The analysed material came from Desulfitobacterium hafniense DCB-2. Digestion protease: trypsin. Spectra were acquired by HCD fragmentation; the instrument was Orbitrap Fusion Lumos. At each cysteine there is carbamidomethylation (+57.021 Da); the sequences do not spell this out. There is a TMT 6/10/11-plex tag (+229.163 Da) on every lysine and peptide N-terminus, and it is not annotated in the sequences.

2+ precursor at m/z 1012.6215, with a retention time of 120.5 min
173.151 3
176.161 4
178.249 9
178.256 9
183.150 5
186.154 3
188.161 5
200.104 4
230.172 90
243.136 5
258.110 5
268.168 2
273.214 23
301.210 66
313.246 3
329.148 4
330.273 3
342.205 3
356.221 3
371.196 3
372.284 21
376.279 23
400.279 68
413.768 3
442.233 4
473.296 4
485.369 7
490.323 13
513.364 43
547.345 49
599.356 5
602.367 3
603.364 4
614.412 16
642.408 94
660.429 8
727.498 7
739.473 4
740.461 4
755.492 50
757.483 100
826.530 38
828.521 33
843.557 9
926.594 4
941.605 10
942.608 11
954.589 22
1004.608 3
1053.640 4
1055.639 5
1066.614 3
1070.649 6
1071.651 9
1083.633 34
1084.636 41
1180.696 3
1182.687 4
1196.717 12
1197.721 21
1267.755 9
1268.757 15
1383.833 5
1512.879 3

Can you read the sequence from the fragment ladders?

Charge 2+ and m/z 1012.6215 put the neutral mass of the precursor at 2023.228 Da.

y series | from C-terminus | start H2O + H+ (19.018):
y1 376.279: +357.261 = K(+229.16)
y2 490.323: +114.044 = N
y3 547.345: +57.022 = G
y4 660.429: +113.084 = L/I
y5 757.483: +97.054 = P
y6 828.521: +71.038 = A
y7 941.605: +113.084 = L/I
y8 1070.649: +129.044 = E
Remainder from the last y ion to MH+: 953.59 = a stretch of undetermined residues

Beginning at a proton (1.007), read the b ions from the N-terminus:
b1 301.210: +300.203 = A with the terminal +229.16
b2 400.279: +99.069 = V
b3 513.364: +113.085 = L/I
b4 642.408: +129.044 = E
b5 755.492: +113.084 = L/I
b6 826.530: +71.038 = A
b7 954.589: +128.059 = Q
b8 1083.633: +129.044 = E
b9 1196.717: +113.084 = L/I
b10 1267.755: +71.038 = A

This spectrum was matched to AVLELAQELAPIGNK, which has a computed mass of 2023.208 Da. Telling L from I takes more than these masses.

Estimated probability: 0.99
Assignments:
  757.483 y5
  642.408 b4
  230.172 whole tag
  400.279 b2
  301.210 b1
  755.492 b5
  547.345 y3
  513.364 b3
  1084.636 b8 iso1
  826.530 b6
  1083.633 b8
  828.521 y6
  376.279 y1
  273.214 a1
  954.589 b7
  372.284 a2
  614.412 a4
  490.323 y2
  1196.717 b9
  942.608 y7 iso1
  941.605 y7
  1267.755 b10
  660.429 y4
  485.369 a3
  727.498 a5
  1070.649 y8
  258.110 internal-QE
  1055.639 a8
  243.136 internal-LE
  200.104 internal-AQ
  926.594 a7
  473.296 y2-NH3
  740.461 y5-NH3
  442.233 internal-ELAQ
  329.148 internal-AQE
  342.205 internal-VLE
  1180.696 y9-H2O
  356.221 internal-LEL
  1066.614 b8-NH3
  371.196 internal-QEL
  268.168 internal-PIG